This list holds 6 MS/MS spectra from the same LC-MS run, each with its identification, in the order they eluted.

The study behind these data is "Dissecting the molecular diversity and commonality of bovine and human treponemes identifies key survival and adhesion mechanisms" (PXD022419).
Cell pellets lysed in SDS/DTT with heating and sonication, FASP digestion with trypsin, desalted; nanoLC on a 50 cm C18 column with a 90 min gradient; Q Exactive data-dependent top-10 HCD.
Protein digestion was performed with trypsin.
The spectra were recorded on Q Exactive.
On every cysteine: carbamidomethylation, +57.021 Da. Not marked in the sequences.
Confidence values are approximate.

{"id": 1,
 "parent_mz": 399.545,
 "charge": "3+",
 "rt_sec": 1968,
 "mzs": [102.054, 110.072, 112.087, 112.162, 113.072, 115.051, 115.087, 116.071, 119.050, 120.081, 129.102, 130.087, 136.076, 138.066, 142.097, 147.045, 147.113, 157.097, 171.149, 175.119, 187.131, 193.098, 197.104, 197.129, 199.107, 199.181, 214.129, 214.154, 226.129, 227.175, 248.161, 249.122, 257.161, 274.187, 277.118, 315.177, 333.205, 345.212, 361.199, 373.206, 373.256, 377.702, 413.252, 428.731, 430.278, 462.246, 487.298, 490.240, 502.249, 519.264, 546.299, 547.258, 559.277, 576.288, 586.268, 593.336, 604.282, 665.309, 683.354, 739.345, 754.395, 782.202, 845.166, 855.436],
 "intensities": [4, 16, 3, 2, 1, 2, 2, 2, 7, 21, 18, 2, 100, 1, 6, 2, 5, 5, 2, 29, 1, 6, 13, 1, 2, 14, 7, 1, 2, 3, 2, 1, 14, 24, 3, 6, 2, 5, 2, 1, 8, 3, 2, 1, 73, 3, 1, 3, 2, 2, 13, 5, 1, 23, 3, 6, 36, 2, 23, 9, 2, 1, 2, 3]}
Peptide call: GRFEGGYGVVR, 0.99
PTMs: none
Theoretical neutral mass: 1195.6098 Da
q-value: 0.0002
From protein: Flagellar filament outer layer protein (flaA, S6A3W7)
Peak assignments:
175.119: y1 +R
274.187: y2 +V
373.256: y3 +V
187.131: y3++
430.278: y4 +G
593.336: y5 +Y
214.129: b2 +GR
361.199: b3 +F
490.240: b4 +E
547.258: b5 +G
604.282: b6 +G
257.161: y2-NH3
413.252: y4-NH3
197.104: b2-NH3
586.268: b6-H2O
333.205: a3
462.246: a4
519.264: a5
576.288: a6
115.051: internal GG
129.102: internal GV-CO
157.097: internal GV
249.122: internal FE-CO
277.118: internal FE
102.054: immonium E
112.087: immonium R-NH3
120.081: immonium F
136.076: immonium Y
Another precursor seems to contribute: ILITAHGNSLR, charge 3, m/z 398.90; its peaks: b2 227.175, y5 546.299, y6 683.354, y7 754.395, y8 855.436

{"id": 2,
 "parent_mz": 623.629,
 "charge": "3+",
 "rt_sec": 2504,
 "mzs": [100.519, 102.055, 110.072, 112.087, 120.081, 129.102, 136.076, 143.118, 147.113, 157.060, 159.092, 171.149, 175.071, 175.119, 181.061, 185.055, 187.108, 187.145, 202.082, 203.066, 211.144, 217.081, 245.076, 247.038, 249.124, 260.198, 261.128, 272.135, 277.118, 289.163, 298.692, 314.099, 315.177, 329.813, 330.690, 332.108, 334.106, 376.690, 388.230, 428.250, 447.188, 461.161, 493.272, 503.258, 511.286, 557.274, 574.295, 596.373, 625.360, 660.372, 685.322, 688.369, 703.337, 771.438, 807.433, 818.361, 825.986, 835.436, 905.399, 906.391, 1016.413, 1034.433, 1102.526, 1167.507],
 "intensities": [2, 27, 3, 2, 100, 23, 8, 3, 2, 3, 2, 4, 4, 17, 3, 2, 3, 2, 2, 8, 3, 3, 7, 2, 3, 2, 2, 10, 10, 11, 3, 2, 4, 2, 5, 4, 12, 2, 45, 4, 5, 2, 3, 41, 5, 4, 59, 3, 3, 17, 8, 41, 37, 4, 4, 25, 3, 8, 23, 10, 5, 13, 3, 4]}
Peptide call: KLGEM(+15.99)IFESDEADVNR, 0.99
PTMs: oxidation on M5
Theoretical neutral mass: 1867.8622 Da
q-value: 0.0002
From protein: Peptidase S9 prolyl oligopeptidase active sitedomain-containing protein (TPE_2272, S6A4T1)
Peak assignments:
175.119: y1 +R
289.163: y2 +N
388.230: y3 +V
503.258: y4 +D
574.295: y5 +A
703.337: y6 +E
818.361: y7 +D
905.399: y8 +S
1034.433: y9 +E
428.250: b4
688.369: b6 +M(+15.99)I
835.436: b7 +F
272.135: y2-NH3
685.322: y6-H2O
511.286: b5-CH4SO
557.274: b5-H2O
771.438: b7-CH4SO
660.372: a6
175.071: internal SD-CO
185.055: internal SD-H2O
203.066: internal SD
217.081: internal ES
245.076: internal DE
249.124: internal FE-CO
261.128: internal M(+15.99)I
277.118: internal FE
314.099: internal ESD-H2O
332.108: internal ESD
334.106: internal GEM(+15.99)
447.188: internal LGEM(+15.99)
102.055: immonium E
112.087: immonium R-NH3
120.081: immonium F

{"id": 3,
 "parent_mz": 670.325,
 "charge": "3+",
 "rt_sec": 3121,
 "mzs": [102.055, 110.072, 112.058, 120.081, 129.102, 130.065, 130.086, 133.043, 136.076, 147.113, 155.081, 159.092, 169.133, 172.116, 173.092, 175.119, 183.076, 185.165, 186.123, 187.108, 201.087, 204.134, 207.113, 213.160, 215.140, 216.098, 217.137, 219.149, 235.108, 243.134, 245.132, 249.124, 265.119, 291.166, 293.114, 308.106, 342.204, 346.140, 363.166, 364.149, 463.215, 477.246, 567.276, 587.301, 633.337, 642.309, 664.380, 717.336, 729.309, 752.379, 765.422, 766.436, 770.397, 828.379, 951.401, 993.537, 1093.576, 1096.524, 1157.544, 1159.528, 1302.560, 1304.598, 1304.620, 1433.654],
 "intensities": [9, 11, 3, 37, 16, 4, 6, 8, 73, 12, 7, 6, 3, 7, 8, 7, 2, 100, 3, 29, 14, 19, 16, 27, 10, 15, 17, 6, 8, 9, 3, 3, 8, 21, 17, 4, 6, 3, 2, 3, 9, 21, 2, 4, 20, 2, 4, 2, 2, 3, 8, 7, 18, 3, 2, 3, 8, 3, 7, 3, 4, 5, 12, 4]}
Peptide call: VIEAYEFCNLHGVWSGK, 0.99
PTMs: only the fixed ones
Theoretical neutral mass: 2007.9513 Da
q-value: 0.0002
From protein: Desulfoferrodoxin/neelaredoxin (TPE_0071, S6A7S0)
Peak assignments:
147.113: y1 +K
204.134: y2 +G
291.166: y3 +S
477.246: y4 +W
633.337: y6 +GV
770.397: y7 +H
1157.544: y10 +CNL
1304.620: y11 +F
213.160: b2 +VI
342.204: b3 +E
1433.654: b12
717.336: b12++
129.102: y1-H2O
130.086: y1-NH3
186.123: y2-H2O
187.108: y2-NH3
752.379: y7-H2O
185.165: a2
173.092: internal EA-CO
183.076: internal EA-H2O
201.087: internal EA
207.113: internal AY-CO
215.140: internal IE-CO
235.108: internal AY
243.134: internal IE
265.119: internal YE-CO
293.114: internal YE
308.106: internal FC
346.140: internal EAY-H2O
364.149: internal EAY
102.055: immonium E
110.072: immonium H
120.081: immonium F
133.043: immonium C(cam)
136.076: immonium Y
159.092: immonium W

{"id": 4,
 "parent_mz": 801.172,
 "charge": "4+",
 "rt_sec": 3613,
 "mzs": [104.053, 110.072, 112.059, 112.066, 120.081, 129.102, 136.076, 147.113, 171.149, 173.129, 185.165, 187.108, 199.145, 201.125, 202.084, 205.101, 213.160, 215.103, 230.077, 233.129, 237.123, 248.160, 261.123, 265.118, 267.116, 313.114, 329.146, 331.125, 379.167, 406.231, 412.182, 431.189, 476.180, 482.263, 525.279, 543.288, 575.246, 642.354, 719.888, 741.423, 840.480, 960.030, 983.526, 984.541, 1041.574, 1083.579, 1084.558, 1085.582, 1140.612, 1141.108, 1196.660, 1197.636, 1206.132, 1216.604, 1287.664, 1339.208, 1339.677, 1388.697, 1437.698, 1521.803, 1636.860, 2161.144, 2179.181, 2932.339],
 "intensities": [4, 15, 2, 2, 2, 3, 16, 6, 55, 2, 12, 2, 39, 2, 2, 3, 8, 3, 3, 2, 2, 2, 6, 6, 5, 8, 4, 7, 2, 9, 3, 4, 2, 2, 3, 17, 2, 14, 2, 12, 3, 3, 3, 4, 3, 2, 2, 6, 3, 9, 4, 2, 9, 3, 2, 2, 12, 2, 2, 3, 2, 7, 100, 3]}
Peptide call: VVVDNTYMTPYLQRPLDLGADVVVHSATK, 0.99
PTMs: none
Theoretical neutral mass: 3200.6540 Da
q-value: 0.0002
From protein: L-methionine gamma-lyase (megL, S5ZP67)
Peak assignments:
147.113: y1 +K
248.160: y2 +T
406.231: y4 +SA
543.288: y5 +H
642.354: y6 +V
741.423: y7 +V
840.480: y8 +V
1083.579: y11 +GAD
1196.660: y12 +L
1521.803: y15 +PLD
960.030: y18++ +LQR
1041.574: y19++ +Y
2179.181: y20 +P
1140.612: y21++ +T
1206.132: y22++ +M
1287.664: y23++ +Y
199.145: b2 +VV
129.102: y1-H2O
525.279: y5-H2O
2161.144: y20-H2O
1197.636: y22-NH3++
171.149: a2
187.108: internal VD-CO
202.084: internal DN-CO
215.103: internal VD
230.077: internal DN
233.129: internal PY-CO
237.123: internal TY-CO
261.123: internal PY
265.118: internal TY
313.114: internal DNT-H2O
329.146: internal VDN
331.125: internal DNT
104.053: immonium M
110.072: immonium H
136.076: immonium Y
1141.108: y21++ isotope

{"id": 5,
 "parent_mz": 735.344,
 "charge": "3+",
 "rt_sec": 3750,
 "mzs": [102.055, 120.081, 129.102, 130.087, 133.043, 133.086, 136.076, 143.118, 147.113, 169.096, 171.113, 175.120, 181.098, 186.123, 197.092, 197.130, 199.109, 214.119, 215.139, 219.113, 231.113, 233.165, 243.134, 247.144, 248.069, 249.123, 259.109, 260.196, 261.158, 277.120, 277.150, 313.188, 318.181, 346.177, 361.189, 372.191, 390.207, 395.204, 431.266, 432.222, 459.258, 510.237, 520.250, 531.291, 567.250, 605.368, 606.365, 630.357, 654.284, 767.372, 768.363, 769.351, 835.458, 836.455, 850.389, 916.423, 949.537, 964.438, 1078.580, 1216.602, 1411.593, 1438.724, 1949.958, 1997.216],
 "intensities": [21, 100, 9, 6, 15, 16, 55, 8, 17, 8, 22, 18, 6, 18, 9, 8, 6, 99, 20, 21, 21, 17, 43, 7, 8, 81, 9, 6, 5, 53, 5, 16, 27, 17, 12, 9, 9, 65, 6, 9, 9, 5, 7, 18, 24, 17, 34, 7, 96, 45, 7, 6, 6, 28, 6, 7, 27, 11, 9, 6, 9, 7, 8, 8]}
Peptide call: VNVFAVVASCENM(+15.99)ISGDGYR, 0.99
PTMs: oxidation on M13
Theoretical neutral mass: 2203.0038 Da
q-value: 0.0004
From protein: Probable cytosol aminopeptidase (pepA, S5ZYP5)
Peak assignments:
175.120: y1 +R
395.204: y3 +GY
510.237: y4 +D
567.250: y5 +G
654.284: y6 +S
767.372: y7 +I
214.119: b2 +VN
313.188: b3 +V
531.291: b5 +FA
630.357: b6 +V
1411.593: y13-CH4SO
197.092: b2-NH3
186.123: a2
143.118: internal AV-CO
171.113: internal AV
219.113: internal FA
247.144: internal VF
248.069: internal SC
318.181: internal VFA
361.189: internal NVF
432.222: internal NVFA
102.055: immonium E
120.081: immonium F
133.043: immonium C(cam)
136.076: immonium Y

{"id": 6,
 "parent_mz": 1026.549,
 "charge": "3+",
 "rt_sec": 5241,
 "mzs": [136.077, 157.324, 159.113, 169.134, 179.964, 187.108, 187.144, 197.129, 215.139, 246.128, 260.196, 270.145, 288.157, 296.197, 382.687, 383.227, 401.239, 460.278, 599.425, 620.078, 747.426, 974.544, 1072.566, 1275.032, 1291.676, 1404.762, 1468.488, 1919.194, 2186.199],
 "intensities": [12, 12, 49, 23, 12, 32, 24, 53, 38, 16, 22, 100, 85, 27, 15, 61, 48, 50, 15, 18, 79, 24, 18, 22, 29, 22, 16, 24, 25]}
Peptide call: SVTLIAPVVWGNLYCITSENISSIAELK, 0.90
PTMs: only the fixed ones
Theoretical neutral mass: 3076.6155 Da
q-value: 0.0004
From protein: Putative sulfonate/nitrate transport systemsubstrate-binding protein (TPE_0913, S6A889)
Peak assignments:
260.196: y2 +LK
460.278: y4 +AE
747.426: y7 +SSI
974.544: y9 +NI
1291.676: y12 +TSE
1404.762: y13 +I
187.108: b2 +SV
288.157: b3 +T
401.239: b4 +L
270.145: b3-H2O
383.227: b4-H2O
159.113: a2
169.134: internal PV-CO
187.144: internal TL-CO
197.129: internal PV
215.139: internal TL
296.197: internal PVV
136.077: immonium Y